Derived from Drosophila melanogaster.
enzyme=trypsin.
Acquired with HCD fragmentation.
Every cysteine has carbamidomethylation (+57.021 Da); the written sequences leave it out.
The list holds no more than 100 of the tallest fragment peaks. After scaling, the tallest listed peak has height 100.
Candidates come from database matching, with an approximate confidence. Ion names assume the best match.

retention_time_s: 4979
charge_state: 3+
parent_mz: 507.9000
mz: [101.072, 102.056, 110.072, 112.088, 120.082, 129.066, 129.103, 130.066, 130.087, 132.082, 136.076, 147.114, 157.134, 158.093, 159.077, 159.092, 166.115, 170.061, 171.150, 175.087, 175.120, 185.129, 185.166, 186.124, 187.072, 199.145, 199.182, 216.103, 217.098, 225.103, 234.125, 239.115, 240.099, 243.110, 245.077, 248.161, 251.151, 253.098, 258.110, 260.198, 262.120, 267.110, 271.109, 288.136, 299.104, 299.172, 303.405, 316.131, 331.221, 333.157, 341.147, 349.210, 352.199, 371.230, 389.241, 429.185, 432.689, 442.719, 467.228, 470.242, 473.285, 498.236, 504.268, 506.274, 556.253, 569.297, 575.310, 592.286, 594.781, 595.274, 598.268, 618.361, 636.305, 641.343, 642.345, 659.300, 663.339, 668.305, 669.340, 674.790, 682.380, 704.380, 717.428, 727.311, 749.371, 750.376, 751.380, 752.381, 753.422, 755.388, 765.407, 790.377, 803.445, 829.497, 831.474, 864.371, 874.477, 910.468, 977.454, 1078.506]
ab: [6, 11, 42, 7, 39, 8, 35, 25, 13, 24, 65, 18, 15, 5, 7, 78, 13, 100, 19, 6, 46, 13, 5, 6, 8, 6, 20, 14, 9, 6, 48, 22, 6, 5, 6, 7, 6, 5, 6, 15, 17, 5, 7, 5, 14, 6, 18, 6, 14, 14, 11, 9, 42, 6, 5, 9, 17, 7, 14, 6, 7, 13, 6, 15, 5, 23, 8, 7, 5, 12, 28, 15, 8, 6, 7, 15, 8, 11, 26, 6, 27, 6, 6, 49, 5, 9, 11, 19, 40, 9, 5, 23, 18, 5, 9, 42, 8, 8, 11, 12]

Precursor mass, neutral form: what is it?
1520.678 Da, the result of (m/z minus 1.00728) times 3.

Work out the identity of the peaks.
y1+ at 175.120; y3+ at 467.228; y4+ at 598.268; y5+ at 727.311; y6+ at 864.371; y6++ at 432.689; y7+ at 977.454; y8+ at 1078.506; y10++ at 668.305; b2+ at 316.131; y1-NH3+ at 158.093; y9-H2O++ at 594.781; y9-NH3++ at 595.274; y10-H2O++ at 659.300; a2+ at 288.136; TLH internal at 352.199; Q immonium at 101.072; E immonium at 102.056; H immonium at 110.072; R-NH3 immonium at 112.088; Y immonium at 136.076; W immonium at 159.092

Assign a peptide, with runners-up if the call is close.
{"WEQTLHEMYER": "99%"}

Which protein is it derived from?
Probable malonyl-CoA-acyl carrier protein transacylase, mitochondrial (beg, Q8T3L6), residues 331 to 341.

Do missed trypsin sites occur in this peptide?
The peptide contains none.